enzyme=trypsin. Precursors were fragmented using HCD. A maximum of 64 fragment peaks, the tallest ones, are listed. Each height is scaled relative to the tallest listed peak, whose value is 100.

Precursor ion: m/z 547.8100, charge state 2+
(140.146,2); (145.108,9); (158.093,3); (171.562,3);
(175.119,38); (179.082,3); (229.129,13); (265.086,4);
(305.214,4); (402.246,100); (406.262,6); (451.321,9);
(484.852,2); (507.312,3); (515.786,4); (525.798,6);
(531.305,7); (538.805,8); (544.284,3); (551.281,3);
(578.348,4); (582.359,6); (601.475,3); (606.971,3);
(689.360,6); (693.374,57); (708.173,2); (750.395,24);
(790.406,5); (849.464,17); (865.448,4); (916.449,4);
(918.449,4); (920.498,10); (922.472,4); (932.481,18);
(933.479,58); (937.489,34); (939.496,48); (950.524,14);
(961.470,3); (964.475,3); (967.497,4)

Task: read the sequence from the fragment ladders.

Converting the precursor at m/z 547.8100 (2+) to neutral mass gives 1093.605 Da.

y fragments, read from the C-terminus, starting with one water and one proton (19.018):
y1 175.119: +156.101 = R
y 402.246: +227.127 = perhaps A + R, or L/I + N, or Q + V (order unknown)
y 689.360: +287.114 = perhaps T + W (order unknown)
Interval from the last y ion to the full peptide (MH+): 405.25 = T with the terminal +304.21

The b series is read from the N-terminus and starts from a proton (1.007):
b1 406.262: +405.255 = T with the terminal +304.21
b2 507.312: +101.050 = T
b3 578.348: +71.036 = A
b4 693.374: +115.026 = D
b5 750.395: +57.021 = G
b6 849.464: +99.069 = V
b7 920.498: +71.034 = A
What is left from the last b ion to MH+ less water: 156.10 = R

Assigned peptide [+304.2071]-TTADGVAR, theoretical mass 1093.605 Da.

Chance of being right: 0.99
Interpreted peaks: y1 175.12, y4 402.25, y7 689.36, b1 406.26, b2 507.31, b3 578.35, b4 693.37, b5 750.40, b6 849.46, b7 920.50, y1-NH3 158.09, y2-NH3 229.13, p-H2O^2+ 538.81, whole tag 305.21